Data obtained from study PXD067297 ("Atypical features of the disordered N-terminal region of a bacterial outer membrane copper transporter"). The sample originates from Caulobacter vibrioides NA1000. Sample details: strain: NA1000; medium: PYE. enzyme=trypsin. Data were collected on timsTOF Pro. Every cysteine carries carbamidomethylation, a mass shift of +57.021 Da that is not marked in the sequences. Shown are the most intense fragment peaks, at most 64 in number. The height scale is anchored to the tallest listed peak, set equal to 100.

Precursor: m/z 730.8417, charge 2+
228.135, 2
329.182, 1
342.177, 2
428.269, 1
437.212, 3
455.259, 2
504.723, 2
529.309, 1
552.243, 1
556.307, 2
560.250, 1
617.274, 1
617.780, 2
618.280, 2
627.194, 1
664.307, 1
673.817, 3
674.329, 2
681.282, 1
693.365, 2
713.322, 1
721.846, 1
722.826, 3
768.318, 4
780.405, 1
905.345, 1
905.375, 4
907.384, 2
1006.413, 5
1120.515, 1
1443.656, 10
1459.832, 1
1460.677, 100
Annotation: 437.212 y3; 552.243 y4; 681.282 y5; 768.318 y6; 905.375 y7; 1006.413 y8; 560.250 y9²⁺; 617.274 y10²⁺; 673.817 y11²⁺; 228.135 b3; 342.177 b4; 455.259 b5; 556.307 b6; 693.365 b7; 780.405 b8; 721.846 parent-H2O²⁺; 1460.677 parent; 329.182 internal-NLT; 617.780 y10²⁺ iso1; 618.280 y10²⁺ iso2
Sequence: GGLNLTHSEDFDR
Posterior probability: 99%
Other possibilities: -
Mods: none; Calculated mass: 1459.6692 Da; Explained intensity: 84%; Bond coverage: 9 of 12; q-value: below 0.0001; Taxon: Caulobacter vibrioides; Precursor neutral mass: 1459.669 Da; Residues whose order the peaks leave open: F11-R13